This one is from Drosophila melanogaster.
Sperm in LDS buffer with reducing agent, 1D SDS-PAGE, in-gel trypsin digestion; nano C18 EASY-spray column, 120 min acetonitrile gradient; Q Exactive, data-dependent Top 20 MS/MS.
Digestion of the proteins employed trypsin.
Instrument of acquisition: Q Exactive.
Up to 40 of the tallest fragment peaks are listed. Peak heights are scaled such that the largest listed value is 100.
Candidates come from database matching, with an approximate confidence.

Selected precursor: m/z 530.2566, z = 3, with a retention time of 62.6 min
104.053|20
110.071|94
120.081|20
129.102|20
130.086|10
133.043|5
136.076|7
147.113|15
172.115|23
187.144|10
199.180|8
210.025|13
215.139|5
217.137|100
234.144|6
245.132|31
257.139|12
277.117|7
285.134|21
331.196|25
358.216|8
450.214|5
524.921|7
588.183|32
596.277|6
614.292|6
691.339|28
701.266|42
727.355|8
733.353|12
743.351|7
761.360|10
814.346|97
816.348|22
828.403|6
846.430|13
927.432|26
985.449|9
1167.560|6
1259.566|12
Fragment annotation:
ion	m/z
y1	147.113
y2	234.144
y3	331.196
y6	691.339
y7	828.403
b2	285.134
b5	614.292
b6	761.360
b8	985.449
y1-18	129.102
y1-17	130.086
b5-18	596.277
b6-18	743.351
a2	257.139
imm H	110.071
imm F	120.081
imm C(cam)	133.043
Proposed sequence: HFEVTFHSLC[+57.0215]PSK, 0.99
Modifications: carbamidomethylation on C10
Formula: C72H105N19O20S
Theoretical neutral mass: 1587.7504 Da
Mass error: -1.5 ppm
Bond coverage: 8 of 12
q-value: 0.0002
Measured neutral mass: 1587.748 Da